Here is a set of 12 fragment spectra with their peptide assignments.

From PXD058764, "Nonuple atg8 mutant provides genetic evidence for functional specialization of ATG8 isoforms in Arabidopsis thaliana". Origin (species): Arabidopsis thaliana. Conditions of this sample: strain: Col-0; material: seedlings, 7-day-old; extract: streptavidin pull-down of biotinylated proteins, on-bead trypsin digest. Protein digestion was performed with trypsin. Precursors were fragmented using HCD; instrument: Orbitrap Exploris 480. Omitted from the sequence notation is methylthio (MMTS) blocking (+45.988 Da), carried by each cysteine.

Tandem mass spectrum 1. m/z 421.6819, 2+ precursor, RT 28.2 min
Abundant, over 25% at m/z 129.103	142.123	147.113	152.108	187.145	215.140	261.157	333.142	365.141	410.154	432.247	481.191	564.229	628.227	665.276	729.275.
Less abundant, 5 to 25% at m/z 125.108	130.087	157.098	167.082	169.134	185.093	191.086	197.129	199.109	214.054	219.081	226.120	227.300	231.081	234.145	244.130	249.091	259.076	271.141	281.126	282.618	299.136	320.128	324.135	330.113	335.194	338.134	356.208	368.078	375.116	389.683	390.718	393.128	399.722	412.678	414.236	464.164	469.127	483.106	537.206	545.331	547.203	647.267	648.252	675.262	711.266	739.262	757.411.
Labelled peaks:
147.113  y1 +K
261.157  y2 +N
410.154  y3 +C
481.191  y4 +A
628.227  y5 +M[+15.9949]
729.275  y6 +T
365.141  y6++
215.140  b2 +LT
129.103  y1-H2O
130.087  y1-NH3
244.130  y2-NH3
393.128  y3-NH3
464.164  y4-NH3
564.229  y5-CH4SO
665.276  y6-CH4SO
711.266  y6-H2O
333.142  y6-CH4SO++
197.129  b2-H2O
187.145  a2
389.683  precursor-CH4SO++
412.678  precursor-H2O++
191.086  internal-M[+15.9949]A-CO
219.081  internal-M[+15.9949]A
231.081  internal-TM[+15.9949]-H2O
249.091  internal-TM[+15.9949]
320.128  internal-TM[+15.9949]A
368.078  internal-M[+15.9949]AC
469.127  internal-TM[+15.9949]AC
Plausible peptides:
  LTM[+15.9949]ACNK (confidence 99%)

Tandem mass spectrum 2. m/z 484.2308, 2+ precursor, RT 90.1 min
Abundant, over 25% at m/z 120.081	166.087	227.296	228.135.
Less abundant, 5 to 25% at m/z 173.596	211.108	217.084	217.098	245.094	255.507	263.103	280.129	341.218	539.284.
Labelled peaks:
166.087  y1 +F
280.129  y2 +N
228.135  b2 +VQ
341.218  b3 +L
263.103  y2-NH3
211.108  b2-NH3
539.284  b5-H2O
217.084  internal-SE
120.081  F immonium
Plausible peptides:
  VQLSEMNF (confidence 99%)

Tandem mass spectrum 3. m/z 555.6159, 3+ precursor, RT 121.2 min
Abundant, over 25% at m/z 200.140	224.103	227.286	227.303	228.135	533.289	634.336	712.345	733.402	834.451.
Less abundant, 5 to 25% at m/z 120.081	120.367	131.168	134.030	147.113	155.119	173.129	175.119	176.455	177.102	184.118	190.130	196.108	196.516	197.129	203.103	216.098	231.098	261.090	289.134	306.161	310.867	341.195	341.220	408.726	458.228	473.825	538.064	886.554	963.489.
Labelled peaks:
175.119  y1 +R
306.161  y2 +M
533.289  y4 +NI
634.336  y5 +T
733.402  y6 +V
834.451  y7 +T
963.489  y8 +E
228.135  b2 +NL
341.220  b3 +L
289.134  y2-NH3
408.726  y7-H2O++
200.140  a2
203.103  internal-TE-CO
216.098  internal-TN
231.098  internal-TE
261.090  internal-EM
Plausible peptides:
  NLLTEMETVTNIMR (confidence 99%)

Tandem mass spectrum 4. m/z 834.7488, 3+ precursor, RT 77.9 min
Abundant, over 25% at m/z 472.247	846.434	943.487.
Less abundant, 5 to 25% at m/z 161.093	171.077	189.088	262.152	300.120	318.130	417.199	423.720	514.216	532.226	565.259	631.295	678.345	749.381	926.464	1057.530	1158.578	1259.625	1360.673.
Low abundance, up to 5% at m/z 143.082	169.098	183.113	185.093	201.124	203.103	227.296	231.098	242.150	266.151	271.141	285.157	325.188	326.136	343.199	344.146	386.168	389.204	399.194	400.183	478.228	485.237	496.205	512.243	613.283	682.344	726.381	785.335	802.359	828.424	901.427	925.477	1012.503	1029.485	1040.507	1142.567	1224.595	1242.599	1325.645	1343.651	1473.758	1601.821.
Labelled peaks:
262.152  y2 +SR
478.228  y4 +SE
565.259  y5 +S
678.345  y6 +I
749.381  y7 +A
846.434  y8 +P
423.720  y8++
943.487  y9 +P
472.247  y9++
1057.530  y10 +N
1158.578  y11 +T
1259.625  y12 +T
1360.673  y13 +T
1473.758  y14 +L
1601.821  y15 +Q
189.088  b2 +ST
318.130  b3 +E
417.199  b4 +V
532.226  b5 +D
631.295  b6 +V
802.359  b8 +NG
901.427  b9 +V
1029.485  b10 +Q
1142.567  b11 +L
828.424  y8-H2O
925.477  y9-H2O
926.464  y9-NH3
1040.507  y10-NH3
1242.599  y12-NH3
1343.651  y13-NH3
171.077  b2-H2O
300.120  b3-H2O
514.216  b5-H2O
613.283  b6-H2O
785.335  b8-NH3
161.093  a2
389.204  a4
169.098  internal-PA
183.113  internal-IS-H2O
185.093  internal-TT-H2O
201.124  internal-IS
203.103  internal-TT
231.098  internal-TE
242.150  internal-QL
266.151  internal-PPA
271.141  internal-VNG
285.157  internal-GVQ
325.188  internal-QLT-H2O
326.136  internal-EVD-H2O
343.199  internal-QLT
344.146  internal-EVD
386.168  internal-DVNG
Plausible peptides:
  STEVDVNGVQLTTTNPPAISSESR (confidence 99%)

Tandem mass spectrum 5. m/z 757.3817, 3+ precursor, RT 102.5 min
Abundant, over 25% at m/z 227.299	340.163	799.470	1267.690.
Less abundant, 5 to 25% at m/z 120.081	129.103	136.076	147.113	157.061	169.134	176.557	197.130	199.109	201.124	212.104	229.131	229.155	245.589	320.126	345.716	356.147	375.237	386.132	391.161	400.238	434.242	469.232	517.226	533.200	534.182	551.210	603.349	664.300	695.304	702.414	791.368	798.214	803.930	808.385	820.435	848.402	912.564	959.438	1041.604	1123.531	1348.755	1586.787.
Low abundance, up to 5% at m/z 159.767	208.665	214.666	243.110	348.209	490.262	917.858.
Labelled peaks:
375.237  y3 +LSR
490.262  y4 +D
603.349  y5 +I
702.414  y6 +V
799.470  y7 +P
400.238  y7++
912.564  y8 +I
1041.604  y9 +E
1267.690  y11 +PE
803.930  y14++ +PNQ
551.210  b5
664.300  b6 +I
386.132  b4-H2O
533.200  b5-H2O
534.182  b5-NH3
169.134  internal-PV-CO
197.130  internal-PV
201.124  internal-LS
212.104  internal-PN
243.110  internal-NQ
340.163  internal-PNQ
356.147  internal-PEE
469.232  internal-PEEI
695.304  internal-PNQPEE
120.081  F immonium
Plausible peptides:
  SDSNFIPNQPEEIPVIDLSR (confidence 99%)

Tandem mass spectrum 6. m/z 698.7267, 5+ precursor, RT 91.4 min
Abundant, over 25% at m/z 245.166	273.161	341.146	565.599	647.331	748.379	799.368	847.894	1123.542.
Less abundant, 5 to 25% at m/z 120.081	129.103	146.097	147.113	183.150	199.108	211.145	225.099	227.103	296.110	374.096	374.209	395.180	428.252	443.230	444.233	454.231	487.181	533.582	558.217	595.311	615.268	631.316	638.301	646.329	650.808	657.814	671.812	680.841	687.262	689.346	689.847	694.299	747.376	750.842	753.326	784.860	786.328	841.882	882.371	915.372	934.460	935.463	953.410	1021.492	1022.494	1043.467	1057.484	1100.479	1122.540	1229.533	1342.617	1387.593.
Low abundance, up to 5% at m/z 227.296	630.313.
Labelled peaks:
147.113  y1 +K
296.110  y2 +C
395.180  y3 +V
638.301  y5 +KD
753.326  y6 +D
882.371  y7 +E
953.410  y8 +A
1100.479  y9 +F
1387.593  y12 +TAD
694.299  y12++
750.842  y13++ +L
799.368  y14++ +P
847.894  y15++ +P
565.599  y15+++
225.099  b2 +SH
374.096  b3 +C
487.181  b4 +I
558.217  b5 +A
687.262  b6 +E
786.328  b7 +V
915.372  b8 +E
1043.467  b9 +K
1229.533  b11 +DA
615.268  b11++
1342.617  b12 +I
671.812  b12++
784.860  b14++ +PE
841.882  b15++ +N
129.103  y1-H2O
1122.540  y20-NH3++
183.150  internal-IP-CO
199.108  internal-PE-CO
211.145  internal-IP
227.103  internal-PE
341.146  internal-PEN
428.252  internal-KDAI
454.231  internal-IPEN
595.311  internal-PPLTAD
120.081  F immonium
Plausible peptides:
  SHCIAEVEKDAIPENLPPLTADFAEDKDVCK (confidence 99%)

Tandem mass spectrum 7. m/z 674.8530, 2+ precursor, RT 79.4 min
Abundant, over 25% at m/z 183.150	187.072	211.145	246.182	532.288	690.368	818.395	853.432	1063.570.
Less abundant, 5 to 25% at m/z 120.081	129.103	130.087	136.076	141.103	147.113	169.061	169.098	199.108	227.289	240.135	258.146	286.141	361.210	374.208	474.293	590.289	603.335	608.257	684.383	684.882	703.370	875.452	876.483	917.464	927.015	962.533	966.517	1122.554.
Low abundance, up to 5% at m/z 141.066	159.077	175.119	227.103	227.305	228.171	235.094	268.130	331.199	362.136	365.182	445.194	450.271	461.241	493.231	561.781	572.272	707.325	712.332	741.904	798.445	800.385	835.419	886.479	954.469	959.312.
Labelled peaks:
147.113  y1 +K
246.182  y2 +V
361.210  y3 +D
474.293  y4 +L
603.335  y5 +E
690.368  y6 +S
853.432  y7 +Y
966.517  y8 +I
1063.570  y9 +P
532.288  y9++
187.072  b2 +EG
286.141  b3 +V
129.103  y1-H2O
130.087  y1-NH3
228.171  y2-H2O
835.419  y7-H2O
169.061  b2-H2O
268.130  b3-H2O
365.182  b4-H2O
159.077  a2
258.146  a3
183.150  internal-PI-CO
211.145  internal-PI
374.208  internal-PIY
445.194  internal-SELD
461.241  internal-PIYS
493.231  internal-IYSE
703.370  internal-PIYSEL
136.076  Y immonium
Plausible peptides:
  EGVPIYSELDVK (confidence 99%)

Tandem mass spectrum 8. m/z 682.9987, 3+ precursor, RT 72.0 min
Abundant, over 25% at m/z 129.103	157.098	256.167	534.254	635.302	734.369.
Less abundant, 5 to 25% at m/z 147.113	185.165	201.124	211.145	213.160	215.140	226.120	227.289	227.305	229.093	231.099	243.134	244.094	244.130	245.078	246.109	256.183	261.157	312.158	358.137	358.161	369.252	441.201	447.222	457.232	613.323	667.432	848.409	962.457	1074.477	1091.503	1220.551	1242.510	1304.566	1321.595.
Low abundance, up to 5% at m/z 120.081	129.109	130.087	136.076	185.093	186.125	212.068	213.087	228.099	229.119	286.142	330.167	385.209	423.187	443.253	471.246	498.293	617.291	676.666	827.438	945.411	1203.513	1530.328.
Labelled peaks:
147.113  y1 +K
261.157  y2 +N
447.222  y4 +GE
534.254  y5 +S
635.302  y6 +T
734.369  y7 +V
848.409  y8 +N
962.457  y9 +N
1091.503  y10 +E
1220.551  y11 +E
1321.595  y12 +T
157.098  b2 +GV
256.167  b3 +V
369.252  b4 +I
498.293  b5 +E
613.323  b6 +D
130.087  y1-NH3
244.130  y2-NH3
617.291  y6-H2O
1074.477  y10-NH3
1203.513  y11-NH3
1304.566  y12-NH3
129.103  a2
185.165  internal-VI-CO
201.124  internal-VT
213.087  internal-TE-H2O
213.160  internal-VI
215.140  internal-IT
228.099  internal-TSG-H2O
229.093  internal-NN
229.119  internal-DI
231.099  internal-TE
243.134  internal-IE
244.094  internal-EN
245.078  internal-ED
246.109  internal-TSG
312.158  internal-DIT-H2O
330.167  internal-DIT
358.137  internal-ENN
358.161  internal-IED
457.232  internal-VIED
471.246  internal-IEDI
Plausible peptides:
  GVVIEDITEENNVTSGENK (confidence 99%)

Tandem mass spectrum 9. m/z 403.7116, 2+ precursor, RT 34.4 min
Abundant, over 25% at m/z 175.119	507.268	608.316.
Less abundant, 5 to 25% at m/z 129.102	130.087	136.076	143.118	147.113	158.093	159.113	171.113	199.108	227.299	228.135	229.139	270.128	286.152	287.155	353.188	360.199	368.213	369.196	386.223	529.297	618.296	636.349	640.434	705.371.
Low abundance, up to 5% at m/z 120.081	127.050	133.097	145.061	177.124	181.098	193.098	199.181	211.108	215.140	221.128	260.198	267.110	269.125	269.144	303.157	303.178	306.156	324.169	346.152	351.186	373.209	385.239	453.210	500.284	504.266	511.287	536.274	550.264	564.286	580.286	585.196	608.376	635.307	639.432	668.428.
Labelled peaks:
175.119  y1 +R
303.178  y2 +Q
360.199  y3 +G
507.268  y4 +F
608.316  y5 +T
705.371  y6 +P
353.188  y6++
199.108  b2 +TP
158.093  y1-NH3
286.152  y2-NH3
181.098  b2-H2O
171.113  a2
120.081  F immonium
Plausible peptides:
  TPTFGQR (confidence 99%)

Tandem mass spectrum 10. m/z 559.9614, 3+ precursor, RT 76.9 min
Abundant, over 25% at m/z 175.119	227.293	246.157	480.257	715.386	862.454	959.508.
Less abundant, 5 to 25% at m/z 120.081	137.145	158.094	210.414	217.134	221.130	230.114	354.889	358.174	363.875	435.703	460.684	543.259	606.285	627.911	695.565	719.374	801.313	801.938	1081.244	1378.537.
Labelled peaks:
175.119  y1 +R
715.386  y6
862.454  y7 +F
959.508  y8 +P
480.257  y8++
606.285  b5
719.374  b6 +I
158.094  y1-NH3
221.130  a2
230.114  internal-QT
358.174  internal-QTQ
120.081  F immonium
Plausible peptides:
  TFQTQIPFGVQQQR (confidence 90%)

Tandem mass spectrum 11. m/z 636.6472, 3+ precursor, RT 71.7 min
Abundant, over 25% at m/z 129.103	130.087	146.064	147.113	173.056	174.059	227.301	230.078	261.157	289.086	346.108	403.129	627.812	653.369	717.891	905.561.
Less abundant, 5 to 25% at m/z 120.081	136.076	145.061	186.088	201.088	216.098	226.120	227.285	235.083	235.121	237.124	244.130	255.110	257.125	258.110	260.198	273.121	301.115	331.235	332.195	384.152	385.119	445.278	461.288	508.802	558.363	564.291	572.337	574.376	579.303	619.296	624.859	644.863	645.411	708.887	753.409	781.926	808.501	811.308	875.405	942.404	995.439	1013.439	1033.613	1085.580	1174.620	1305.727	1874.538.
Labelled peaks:
147.113  y1 +K
261.157  y2 +N
332.195  y3 +A
445.278  y4 +L
558.363  y5 +I
808.501  y7 +HL
905.561  y8 +P
1033.613  y9 +Q
624.859  y11++ +SQ
1305.727  y12 +G
653.369  y12++
717.891  y13++ +E
753.409  y14++ +A
781.926  y15++ +G
174.059  b1 +[+42.0106]-M
289.086  b2 +D
346.108  b3 +G
403.129  b4 +G
129.103  y1-H2O
130.087  y1-NH3
244.130  y2-NH3
508.802  y9-NH3++
644.863  y12-NH3++
708.887  y13-H2O++
385.119  b4-H2O
146.064  a1
145.061  internal-GS
173.056  internal-DG
186.088  internal-AN
201.088  internal-AE
216.098  internal-SQ
226.120  internal-QP
230.078  internal-DGG
235.121  internal-PH
255.110  internal-GSQ-H2O
257.125  internal-QQ
258.110  internal-GAE
273.121  internal-GSQ
301.115  internal-DGGA
461.288  internal-PHLI
574.376  internal-PHLIL
645.411  internal-PHLILA
Plausible peptides:
  [+42.0106]-MDGGAEGSQQPHLILANK (confidence 99%)

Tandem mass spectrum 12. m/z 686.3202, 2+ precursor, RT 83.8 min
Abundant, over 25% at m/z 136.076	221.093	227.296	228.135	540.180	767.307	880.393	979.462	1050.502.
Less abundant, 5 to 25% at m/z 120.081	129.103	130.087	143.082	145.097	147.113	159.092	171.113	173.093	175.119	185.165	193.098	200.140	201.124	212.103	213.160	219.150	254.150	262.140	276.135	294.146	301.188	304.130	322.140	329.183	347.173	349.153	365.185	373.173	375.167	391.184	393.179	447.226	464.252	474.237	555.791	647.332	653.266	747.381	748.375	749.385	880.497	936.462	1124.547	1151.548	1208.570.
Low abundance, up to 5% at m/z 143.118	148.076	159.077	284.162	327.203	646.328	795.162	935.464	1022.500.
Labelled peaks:
147.113  y1 +K
262.140  y2 +D
391.184  y3 +E
540.180  y4 +C
653.266  y5 +I
767.307  y6 +N
880.393  y7 +I
979.462  y8 +V
1050.502  y9 +A
1151.548  y10 +T
1208.570  y11 +G
221.093  b2 +YG
322.140  b3 +T
393.179  b4 +A
129.103  y1-H2O
130.087  y1-NH3
373.173  y3-H2O
304.130  b3-H2O
375.167  b4-H2O
474.237  b5-H2O
193.098  a2
294.146  a3
365.185  a4
143.118  internal-AV-CO
145.097  internal-TA-CO
159.077  internal-GT
171.113  internal-AV
173.093  internal-TA
185.165  internal-VI-CO
200.140  internal-IN-CO
213.160  internal-VI
228.135  internal-IN
327.203  internal-VIN
329.183  internal-GTAV
136.076  Y immonium
Plausible peptides:
  YGTAVINICEDK (confidence 99%)